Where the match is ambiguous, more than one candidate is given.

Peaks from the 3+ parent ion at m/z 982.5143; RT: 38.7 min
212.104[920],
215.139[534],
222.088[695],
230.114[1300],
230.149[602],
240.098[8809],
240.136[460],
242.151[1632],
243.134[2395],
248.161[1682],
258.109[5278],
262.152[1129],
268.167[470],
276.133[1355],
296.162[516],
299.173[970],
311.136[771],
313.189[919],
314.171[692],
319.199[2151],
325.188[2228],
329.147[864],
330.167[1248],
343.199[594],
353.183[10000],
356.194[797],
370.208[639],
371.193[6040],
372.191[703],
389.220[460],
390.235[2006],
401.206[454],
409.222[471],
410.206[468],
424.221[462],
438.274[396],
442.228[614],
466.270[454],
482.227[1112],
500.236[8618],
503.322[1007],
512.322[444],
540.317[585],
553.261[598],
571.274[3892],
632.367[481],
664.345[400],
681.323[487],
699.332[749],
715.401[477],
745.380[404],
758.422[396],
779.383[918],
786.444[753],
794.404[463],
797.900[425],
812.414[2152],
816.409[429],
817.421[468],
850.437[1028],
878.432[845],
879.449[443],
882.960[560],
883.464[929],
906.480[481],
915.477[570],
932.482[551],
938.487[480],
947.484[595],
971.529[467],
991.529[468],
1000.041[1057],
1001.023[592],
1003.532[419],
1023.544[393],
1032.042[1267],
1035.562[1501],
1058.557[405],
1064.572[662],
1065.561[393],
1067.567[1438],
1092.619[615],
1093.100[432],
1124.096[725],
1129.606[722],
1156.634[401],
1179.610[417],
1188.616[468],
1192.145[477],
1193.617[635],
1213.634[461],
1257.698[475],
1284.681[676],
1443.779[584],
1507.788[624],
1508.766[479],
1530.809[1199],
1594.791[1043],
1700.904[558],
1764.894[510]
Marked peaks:
b4-H2O: 353.183
b3-H2O: 240.098
b5: 500.236
b4: 371.193
b3: 258.109
b6: 571.274
internal LE: 243.134
b8: 812.414
y3: 319.199
y4: 390.235
y2: 248.161
internal QL: 242.151
b11-H2O: 1035.562
y21 2+: 1067.567
a3: 230.114
y20 2+: 1032.042
internal SLE: 330.167
y15-CH4SO: 1530.809
b5-H2O: 482.227
y20-CH4SO 2+: 1000.041
y15: 1594.791
y8: 850.437
y5: 503.322
internal GLQ: 299.173
b9: 883.464
internal AQL: 313.189
internal EAQ: 329.147
internal GLQG: 356.194
internal EAQ-H2O: 311.136
y8-CH4SO: 786.444
b7: 699.332
y22 2+: 1124.096
y11-CH4SO: 1129.606
internal LEA: 314.171
y10: 1064.572
internal QLAG: 370.208
y11: 1193.617
y14: 1507.788
internal LEAQ: 442.228
y2-H2O: 230.149
b6-H2O: 553.261
a4: 343.199
y14-CH4SO: 1443.779
y17 2+: 882.960
y17-CH4SO: 1700.904
b19-H2O 2+: 932.482
internal TL: 215.139
internal LEA-H2O: 296.162
y17: 1764.894
b7-H2O: 681.323
y6: 632.367
y18-NH3 2+: 938.487
y7-CH4SO: 715.401
y19-CH4SO 2+: 971.529
b8-H2O: 794.404
internal ASLE: 401.206
y15 2+: 797.900
y19 2+: 1003.532
y23-NH3 2+: 1179.610
y21-H2O 2+: 1058.557
y14-H2O 2+: 745.380
y20-NH3 2+: 1023.544
Top hit: [Formyl]-AASLEAQLAGLQGISGEKETLAM[Oxidation]ELAATK, 0.90
Chemical formula: C125H213N33O46S | Monoisotopic mass: 2944.5063 Da | Matched intensity: 80% | Backbone bonds with an ion: 19 of 28 | Protein: Putative Outer membrane protein, OmpA/MotB family (NITMOv2_0198, A0A0K2G6R5) | Species: Nitrospira moscoviensis | Residues the ladder does not order: A1-S3, L11-Q12, G13-I14, G16-K18, T20-L21, A22-M23, T28-K29

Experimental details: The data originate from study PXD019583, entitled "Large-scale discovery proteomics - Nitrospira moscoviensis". Organism(s): Nitrospira moscoviensis. Sample conditions: strain: M-1; genome: NZ_CP011801.1; material: cells; medium: NOB mineral salts medium with nitrite; setting: membrane bioreactor, steady state; extract: membrane protein fraction (DDM solubilised). Enzyme used for proteolysis: trypsin. Acquired on Q Exactive.